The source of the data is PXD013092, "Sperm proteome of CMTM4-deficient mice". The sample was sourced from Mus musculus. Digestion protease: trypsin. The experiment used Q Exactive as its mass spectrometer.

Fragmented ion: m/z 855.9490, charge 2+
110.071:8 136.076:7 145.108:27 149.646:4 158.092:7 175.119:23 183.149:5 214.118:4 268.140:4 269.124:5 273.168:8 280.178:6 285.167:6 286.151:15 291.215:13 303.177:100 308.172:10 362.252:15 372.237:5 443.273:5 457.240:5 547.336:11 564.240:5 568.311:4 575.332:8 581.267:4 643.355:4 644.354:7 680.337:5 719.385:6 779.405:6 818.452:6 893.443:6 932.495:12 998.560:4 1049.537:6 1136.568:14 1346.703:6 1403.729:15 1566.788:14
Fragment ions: 175.12 [y(1) +R] | 303.18 [y(2) +Q] | 581.27 [y(4) +YD] | 680.34 [y(5) +V] | 779.41 [y(6) +V] | 893.44 [y(7) +N] | 1049.54 [y(9) +GV] | 1136.57 [y(10) +S] | 1346.70 [y(12) +PL] | 1403.73 [y(13) +G] | 308.17 [b(1) +[iTRAQ4plex]-Y] | 575.33 [b(4) +GPL] | 719.39 [b(6) +SG] | 818.45 [b(7) +V] | 932.50 [b(8) +N] | 158.09 [y(1)-NH3] | 285.17 [y(2)-H2O] | 286.15 [y(2)-NH3] | 564.24 [y(4)-NH3] | 644.35 [b(5)-H2O] | 280.18 [a(1)] | 547.34 [a(4)] | 214.12 [int. VN] | 568.31 [int. PLSGVN] | 136.08 [Y immonium] | 145.11 [intact tag]
ID: [iTRAQ4plex]-YGPLSGVNVVYDQR
Certainty: firm, 99%
Modifications: an iTRAQ 4-plex tag on the N-terminus
Bonds covered: 11 of 13
Source protein: Transformer-2 protein homolog alpha (Tra2a, Q6PFR5)
Organism: Mus musculus
Neutral mass: 1709.883 Da
Residues whose order the peaks leave open: P3-L4, Y11-D12